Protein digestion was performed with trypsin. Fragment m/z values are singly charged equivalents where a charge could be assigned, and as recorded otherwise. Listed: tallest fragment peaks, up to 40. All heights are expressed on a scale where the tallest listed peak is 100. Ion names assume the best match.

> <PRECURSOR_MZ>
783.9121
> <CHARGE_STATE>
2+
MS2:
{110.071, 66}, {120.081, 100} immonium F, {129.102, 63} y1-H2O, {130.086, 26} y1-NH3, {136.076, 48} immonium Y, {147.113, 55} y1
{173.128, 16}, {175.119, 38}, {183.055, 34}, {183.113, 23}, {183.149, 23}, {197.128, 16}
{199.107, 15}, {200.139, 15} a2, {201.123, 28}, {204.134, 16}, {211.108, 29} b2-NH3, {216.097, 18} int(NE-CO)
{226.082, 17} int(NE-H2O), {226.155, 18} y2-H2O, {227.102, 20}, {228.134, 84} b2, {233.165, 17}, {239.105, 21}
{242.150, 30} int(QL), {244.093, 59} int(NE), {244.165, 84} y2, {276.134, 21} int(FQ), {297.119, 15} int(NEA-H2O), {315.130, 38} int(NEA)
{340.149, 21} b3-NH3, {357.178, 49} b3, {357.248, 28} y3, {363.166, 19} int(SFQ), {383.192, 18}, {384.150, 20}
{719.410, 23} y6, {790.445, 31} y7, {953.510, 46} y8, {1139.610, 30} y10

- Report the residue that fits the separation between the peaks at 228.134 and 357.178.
  Observed difference: 129.044. Matching residue: glutamate (E). Residue mass: 129.043.

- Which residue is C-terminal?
  It is lysine (K).

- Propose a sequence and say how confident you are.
  INEASVYASFQLPK, probability 99%

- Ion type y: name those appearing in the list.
  y1, y2, y3, y6, y7, y8 and y10.

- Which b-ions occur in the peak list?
  b2 and b3.